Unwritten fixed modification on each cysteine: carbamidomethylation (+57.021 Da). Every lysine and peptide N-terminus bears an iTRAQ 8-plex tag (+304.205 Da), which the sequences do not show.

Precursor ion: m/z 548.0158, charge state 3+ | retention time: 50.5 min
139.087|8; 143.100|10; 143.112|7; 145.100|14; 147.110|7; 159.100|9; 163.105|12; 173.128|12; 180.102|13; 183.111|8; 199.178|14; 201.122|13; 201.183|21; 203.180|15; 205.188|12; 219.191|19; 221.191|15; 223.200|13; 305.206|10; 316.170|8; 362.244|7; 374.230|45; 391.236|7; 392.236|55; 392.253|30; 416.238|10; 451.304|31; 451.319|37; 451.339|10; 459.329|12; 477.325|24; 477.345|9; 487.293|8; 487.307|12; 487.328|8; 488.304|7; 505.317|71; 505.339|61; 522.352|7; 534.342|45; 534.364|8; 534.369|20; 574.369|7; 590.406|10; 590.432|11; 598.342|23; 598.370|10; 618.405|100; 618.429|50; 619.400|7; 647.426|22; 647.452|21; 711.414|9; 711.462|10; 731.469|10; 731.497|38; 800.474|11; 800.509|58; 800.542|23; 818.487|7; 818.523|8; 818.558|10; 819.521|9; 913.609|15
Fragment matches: y1 +K = 451.319, y2 +M(+15.99) = 598.342, b2 +SI = 505.339, b3 +L = 618.405, b4 +L = 731.497, b5 +S = 818.523, b2-H2O = 487.328, b5-H2O = 800.509, b6-H2O = 913.609, a2 = 477.325, a3 = 590.406
Shortlist:
  SILLSLLM(+15.99)K 0.99
Elemental formula: C61[13C]14H136N16[15N]2O19S
Mass error: -6.4 ppm
Bonds covered: 6 of 8
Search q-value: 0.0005
From protein: Collagen alpha-4(VI) chain-like (COL6A3, A0ABI7ZRI3)
Order taken from the database: S1-I2

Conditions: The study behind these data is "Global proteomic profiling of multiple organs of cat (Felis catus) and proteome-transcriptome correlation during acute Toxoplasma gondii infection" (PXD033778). Organism: Felis catus. Recorded for this sample: time: 7 days post-infection. Proteins were subjected to digestion with trypsin. Instrument | TripleTOF 5600.